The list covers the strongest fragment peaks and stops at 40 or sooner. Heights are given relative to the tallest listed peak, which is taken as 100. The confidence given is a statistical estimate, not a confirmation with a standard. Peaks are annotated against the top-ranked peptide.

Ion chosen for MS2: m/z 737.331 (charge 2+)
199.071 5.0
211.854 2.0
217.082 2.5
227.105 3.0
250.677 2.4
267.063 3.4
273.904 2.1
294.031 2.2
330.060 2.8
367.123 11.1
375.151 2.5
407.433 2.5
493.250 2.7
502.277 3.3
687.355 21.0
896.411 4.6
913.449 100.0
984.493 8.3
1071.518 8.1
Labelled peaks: 502.277 -> y4, 687.355 -> y6 +GQ, 913.449 -> y8 +PE, 984.493 -> y9 +A, 1071.518 -> y10 +S, 199.071 -> int. SE-H2O, 217.082 -> int. SE, 227.105 -> int. PE, 375.151 -> int. SESA
Putative peptide: EGSESAPEGQAQQR
Assignment confidence: fairly confident, 90%
Mods: none
Calculated mass: 1472.6492 Da
Share of listed intensity explained: 81%
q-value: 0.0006
Species: Homo sapiens
Neutral mass: 1472.647 Da
Residues the ladder does not order: E1-E4, P7-E8, G9-Q10, A11-R14

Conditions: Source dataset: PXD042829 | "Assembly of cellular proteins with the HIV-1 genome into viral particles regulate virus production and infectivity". Taxonomy: Homo sapiens. Conditions of this sample: strain: SupT1; material: virion RNA interactome capture eluate (oligo(dT) capture of purified viral particles). Proteins were subjected to digestion with trypsin. The instrument was Q Exactive. Fragment m/z values are singly charged equivalents where a charge could be assigned, and as recorded otherwise.